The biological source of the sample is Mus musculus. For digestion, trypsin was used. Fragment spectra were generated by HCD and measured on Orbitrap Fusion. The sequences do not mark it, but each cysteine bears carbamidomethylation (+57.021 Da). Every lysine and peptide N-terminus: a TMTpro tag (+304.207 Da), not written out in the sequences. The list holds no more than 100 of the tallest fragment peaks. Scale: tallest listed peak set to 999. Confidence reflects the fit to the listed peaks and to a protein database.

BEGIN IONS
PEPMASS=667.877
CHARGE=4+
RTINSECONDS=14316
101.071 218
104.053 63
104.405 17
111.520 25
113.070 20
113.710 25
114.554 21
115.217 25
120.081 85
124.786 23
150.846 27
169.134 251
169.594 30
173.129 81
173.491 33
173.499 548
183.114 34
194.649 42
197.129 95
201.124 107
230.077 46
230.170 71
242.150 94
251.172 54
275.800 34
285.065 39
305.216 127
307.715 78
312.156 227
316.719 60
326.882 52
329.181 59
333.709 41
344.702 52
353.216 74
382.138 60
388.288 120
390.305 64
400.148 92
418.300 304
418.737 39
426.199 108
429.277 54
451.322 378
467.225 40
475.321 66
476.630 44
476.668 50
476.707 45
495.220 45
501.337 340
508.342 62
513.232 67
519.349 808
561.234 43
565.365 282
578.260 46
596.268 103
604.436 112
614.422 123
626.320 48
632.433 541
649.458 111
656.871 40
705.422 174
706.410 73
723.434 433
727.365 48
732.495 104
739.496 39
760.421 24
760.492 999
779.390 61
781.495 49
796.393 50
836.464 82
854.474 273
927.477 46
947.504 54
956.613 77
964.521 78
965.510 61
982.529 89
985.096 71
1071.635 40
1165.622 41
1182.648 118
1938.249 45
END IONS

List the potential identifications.
LTLQPVDNSTISLQMGTNK
Reliability: very high
Alternative assignments: none in contention

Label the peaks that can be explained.
451.32 = y1, 565.37 = y2, 333.71 = y3^2, 723.43 = y4, 854.47 = y5, 982.53 = y6, 1182.65 = y8, 418.30 = b1, 519.35 = b2, 632.43 = b3, 760.49 = b4, 956.61 = b6, 1071.64 = b7, 705.42 = y4-H2O, 706.41 = y4-NH3, 353.22 = y4-H2O^2, 836.46 = y5-H2O, 418.74 = y5-H2O^2, 964.52 = y6-H2O, 965.51 = y6-NH3, 1165.62 = y8-NH3, 501.34 = b2-H2O, 614.42 = b3-H2O, 390.31 = a1, 604.44 = a3, 732.50 = a4, 169.13 = int. PV-CO, 173.13 = int. IS-CO, 183.11 = int. IS-H2O, 197.13 = int. PV, 201.12 = int. IS, 230.08 = int. DN, 242.15 = int. LQ, 312.16 = int. PVD, 329.18 = int. SLQ, 426.20 = int. PVDN, 513.23 = int. PVDNS, 101.07 = imm. Q, 104.05 = imm. M, 305.22 = tag ion

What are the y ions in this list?
y1, y2, y3, y4, y5, y6 and y8.